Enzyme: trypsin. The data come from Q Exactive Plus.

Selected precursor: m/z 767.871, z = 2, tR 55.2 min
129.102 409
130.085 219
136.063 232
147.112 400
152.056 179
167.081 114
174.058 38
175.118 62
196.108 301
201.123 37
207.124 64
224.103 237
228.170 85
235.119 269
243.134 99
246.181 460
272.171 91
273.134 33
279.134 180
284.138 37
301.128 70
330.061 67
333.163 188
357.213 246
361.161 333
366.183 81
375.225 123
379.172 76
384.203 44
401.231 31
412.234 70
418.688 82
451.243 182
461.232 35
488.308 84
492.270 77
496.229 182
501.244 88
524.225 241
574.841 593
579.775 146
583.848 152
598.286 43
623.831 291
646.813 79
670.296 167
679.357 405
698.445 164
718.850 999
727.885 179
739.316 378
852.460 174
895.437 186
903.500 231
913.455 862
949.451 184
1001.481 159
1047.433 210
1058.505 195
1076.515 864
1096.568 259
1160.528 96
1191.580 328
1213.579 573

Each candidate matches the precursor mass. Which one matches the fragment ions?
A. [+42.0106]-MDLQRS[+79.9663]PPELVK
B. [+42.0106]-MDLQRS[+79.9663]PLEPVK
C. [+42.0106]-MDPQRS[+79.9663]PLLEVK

[+42.0106]-MDPQRS[+79.9663]PLLEVK, option C.

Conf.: confident, 99%
Fragment matches: 574.841 = y10-H3PO4 2+, 246.181 = y2, 129.102 = y1-H2O, 147.112 = y1, 739.316 = b6-H3PO4, 1191.580 = b10-H3PO4, 623.831 = y10 2+, 357.213 = y3-H2O, 524.225 = b8 2+, 130.085 = y1-NH3, 1047.433 = b8, 949.451 = b8-H3PO4, 670.296 = b5, 698.445 = y6, 375.225 = y3, 1160.528 = b9, 228.170 = y2-H2O, 488.308 = y4, 418.688 = b7-H3PO4 2+, 174.058 = b1